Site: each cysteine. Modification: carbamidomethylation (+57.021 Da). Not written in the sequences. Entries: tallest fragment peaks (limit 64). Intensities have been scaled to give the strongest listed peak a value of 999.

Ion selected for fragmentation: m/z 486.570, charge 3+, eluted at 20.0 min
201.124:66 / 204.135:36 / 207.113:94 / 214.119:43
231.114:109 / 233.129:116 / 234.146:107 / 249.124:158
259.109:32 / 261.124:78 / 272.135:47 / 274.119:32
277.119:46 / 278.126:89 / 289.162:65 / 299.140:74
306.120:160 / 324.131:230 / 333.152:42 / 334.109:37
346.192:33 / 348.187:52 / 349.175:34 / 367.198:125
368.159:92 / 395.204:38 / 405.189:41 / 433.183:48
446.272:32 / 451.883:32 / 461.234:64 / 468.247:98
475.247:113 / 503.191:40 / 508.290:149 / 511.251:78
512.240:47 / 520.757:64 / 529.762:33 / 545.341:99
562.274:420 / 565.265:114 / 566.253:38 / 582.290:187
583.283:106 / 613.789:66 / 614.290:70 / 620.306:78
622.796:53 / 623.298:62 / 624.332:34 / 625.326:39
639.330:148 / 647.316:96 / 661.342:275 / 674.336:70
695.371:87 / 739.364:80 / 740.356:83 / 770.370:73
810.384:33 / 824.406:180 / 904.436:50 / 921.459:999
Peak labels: 214.12 (b2); 272.14 (y2-NH3); 289.16 (y2); 306.12 (int. EGH-H2O); 324.13 (int. EGH); 461.23 (y7++); 475.25 (y3); 520.76 (y8-H2O++); 529.76 (y8++); 562.27 (y4); 613.79 (y10-H2O++); 614.29 (y10-H2O++ iso1); 622.80 (y10++); 623.30 (y10++ iso1); 661.34 (y5); 824.41 (y6); 904.44 (y7-NH3); 921.46 (y7)
Candidate sequences:
#1 NVEGHPYVSWNR 0.99
Explained intensity: 47% | Cleavages seen: 8 of 11 | Taxon: Galleria mellonella | Stretches of unproven order: N1-V2, E3-G4, N11-R12

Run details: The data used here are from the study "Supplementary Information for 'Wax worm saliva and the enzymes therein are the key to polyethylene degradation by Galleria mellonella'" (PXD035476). The biological source of the sample is Galleria mellonella. Sample conditions: material: saliva; time: larva; medium: beeswax. Proteins were digested with trypsin. Spectra were acquired on Q Exactive HF.